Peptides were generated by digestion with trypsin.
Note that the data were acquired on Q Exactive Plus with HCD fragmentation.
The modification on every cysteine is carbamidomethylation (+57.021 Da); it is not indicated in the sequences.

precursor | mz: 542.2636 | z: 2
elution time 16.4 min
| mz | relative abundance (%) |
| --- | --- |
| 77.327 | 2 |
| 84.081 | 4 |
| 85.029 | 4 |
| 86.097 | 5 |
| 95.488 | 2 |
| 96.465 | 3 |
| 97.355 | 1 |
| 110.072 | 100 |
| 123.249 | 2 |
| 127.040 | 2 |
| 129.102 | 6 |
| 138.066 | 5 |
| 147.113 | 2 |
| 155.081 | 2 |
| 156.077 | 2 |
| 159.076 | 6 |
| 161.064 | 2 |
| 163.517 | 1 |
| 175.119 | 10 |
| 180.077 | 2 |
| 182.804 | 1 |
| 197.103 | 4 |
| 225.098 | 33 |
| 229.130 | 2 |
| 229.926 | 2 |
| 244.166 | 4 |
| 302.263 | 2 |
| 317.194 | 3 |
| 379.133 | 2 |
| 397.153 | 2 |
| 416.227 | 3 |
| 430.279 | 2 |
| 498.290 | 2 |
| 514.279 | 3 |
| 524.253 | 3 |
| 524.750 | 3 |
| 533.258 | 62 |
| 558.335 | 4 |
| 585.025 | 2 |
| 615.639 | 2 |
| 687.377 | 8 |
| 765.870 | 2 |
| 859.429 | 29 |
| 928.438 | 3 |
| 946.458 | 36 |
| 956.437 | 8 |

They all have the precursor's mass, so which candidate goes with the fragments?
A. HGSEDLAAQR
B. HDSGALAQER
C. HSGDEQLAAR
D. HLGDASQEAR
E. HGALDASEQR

Selected: C, HSGDEQLAAR.

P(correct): 99%
Fragment annotation: 175.12 is y1 | 317.19 is y3 | 430.28 is y4 | 558.34 is y5 | 687.38 is y6 | 859.43 is y8 | 946.46 is y9 | 225.10 is b2 | 397.15 is b4 | 229.13 is y2-NH3 | 928.44 is y9-H2O | 379.13 is b4-H2O | 197.10 is a2 | 533.26 is parent-H2O^2 | 86.10 is L/I immonium | 110.07 is H immonium